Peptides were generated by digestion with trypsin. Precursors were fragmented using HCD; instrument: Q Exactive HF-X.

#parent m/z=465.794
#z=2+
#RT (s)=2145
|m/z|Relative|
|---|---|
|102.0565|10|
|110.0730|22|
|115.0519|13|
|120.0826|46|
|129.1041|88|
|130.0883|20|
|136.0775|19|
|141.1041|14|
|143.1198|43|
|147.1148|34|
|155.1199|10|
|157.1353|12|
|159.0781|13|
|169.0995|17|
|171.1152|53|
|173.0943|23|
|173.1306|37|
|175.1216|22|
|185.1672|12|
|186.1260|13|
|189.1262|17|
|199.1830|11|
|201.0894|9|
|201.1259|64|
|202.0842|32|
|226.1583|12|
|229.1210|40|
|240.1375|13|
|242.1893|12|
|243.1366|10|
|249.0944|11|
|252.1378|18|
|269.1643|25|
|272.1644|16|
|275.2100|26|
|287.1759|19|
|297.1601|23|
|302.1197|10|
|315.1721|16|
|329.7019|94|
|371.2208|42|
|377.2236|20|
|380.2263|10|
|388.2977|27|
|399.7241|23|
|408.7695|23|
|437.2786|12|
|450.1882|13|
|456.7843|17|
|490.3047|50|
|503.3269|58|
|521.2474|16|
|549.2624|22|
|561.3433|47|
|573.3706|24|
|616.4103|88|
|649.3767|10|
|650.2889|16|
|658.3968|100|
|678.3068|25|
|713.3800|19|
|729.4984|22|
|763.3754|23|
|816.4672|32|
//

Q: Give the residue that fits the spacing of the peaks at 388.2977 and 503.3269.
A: The distance between the peaks is 115.0292, which fits the residue mass of aspartate (D), 115.0269.

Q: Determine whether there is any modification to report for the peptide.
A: None.

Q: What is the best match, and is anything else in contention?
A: GGSLIDIKK
Confidence in the match: 99%

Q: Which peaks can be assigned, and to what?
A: 115.0519 b2, 129.1041 y1-H2O, 130.0883 y1-NH3, 147.1148 y1, 202.0842 b3, 275.2100 y2, 287.1759 a4, 297.1601 b4-H2O, 315.1721 b4, 388.2977 y3, 408.7695 y7²⁺, 437.2786 y8²⁺, 456.7843 p-H2O²⁺, 503.3269 y4, 616.4103 y5, 729.4984 y6
Likely also present: IGTPAITTR [z=2] - 171.1152 b2, 175.1216 y1, 272.1644 b3, 490.3047 y4, 561.3433 y5, 658.3968 y6, 816.4672 y8